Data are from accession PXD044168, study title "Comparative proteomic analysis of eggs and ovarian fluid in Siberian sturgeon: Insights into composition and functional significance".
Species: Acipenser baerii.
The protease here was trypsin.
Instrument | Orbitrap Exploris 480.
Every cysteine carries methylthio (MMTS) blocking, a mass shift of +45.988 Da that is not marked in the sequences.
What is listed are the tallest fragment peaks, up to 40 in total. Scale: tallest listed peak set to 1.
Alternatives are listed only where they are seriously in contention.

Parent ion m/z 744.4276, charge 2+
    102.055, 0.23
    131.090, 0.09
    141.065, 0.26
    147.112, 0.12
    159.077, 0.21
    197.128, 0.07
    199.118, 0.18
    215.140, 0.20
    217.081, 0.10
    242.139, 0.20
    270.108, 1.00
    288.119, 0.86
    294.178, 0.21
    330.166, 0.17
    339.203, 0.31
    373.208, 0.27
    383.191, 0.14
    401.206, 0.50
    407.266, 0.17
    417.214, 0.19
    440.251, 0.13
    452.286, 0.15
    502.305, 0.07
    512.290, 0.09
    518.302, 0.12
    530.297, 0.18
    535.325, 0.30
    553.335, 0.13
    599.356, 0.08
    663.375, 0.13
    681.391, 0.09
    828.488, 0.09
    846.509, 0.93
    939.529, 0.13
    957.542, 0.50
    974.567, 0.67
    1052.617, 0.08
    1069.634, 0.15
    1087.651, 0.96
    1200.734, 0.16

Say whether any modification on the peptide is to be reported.
No modification to report.

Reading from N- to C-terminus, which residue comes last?
K = lysine.

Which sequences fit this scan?
ASEILQTPIQLFK [98%]

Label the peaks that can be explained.
102.055 is immonium E; 141.065 is b2-H2O; 147.112 is y1; 159.077 is b2; 217.081 is int. SE; 270.108 is b3-H2O; 288.119 is b3; 294.178 is y2; 330.166 is int. SEI; 339.203 is int. PIQ; 373.208 is a4; 383.191 is b4-H2O; 401.206 is b4; 407.266 is y3; 440.251 is int. LQTP; 452.286 is int. PIQL; 502.305 is int. IQLF; 518.302 is y4-NH3; 535.325 is y4; 599.356 is int. PIQLF; 846.509 is y7; 957.542 is y8-NH3; 974.567 is y8; 1069.634 is y9-H2O; 1087.651 is y9; 1200.734 is y10

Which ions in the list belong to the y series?
y1, y2, y3, y4, y7, y8, y9 and y10.

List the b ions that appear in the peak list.
b2, b3 and b4.

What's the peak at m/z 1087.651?
The peak at m/z 1087.651 belongs to y9, i.e. the last 9 residues (LQTPIQLFK), charge 1+.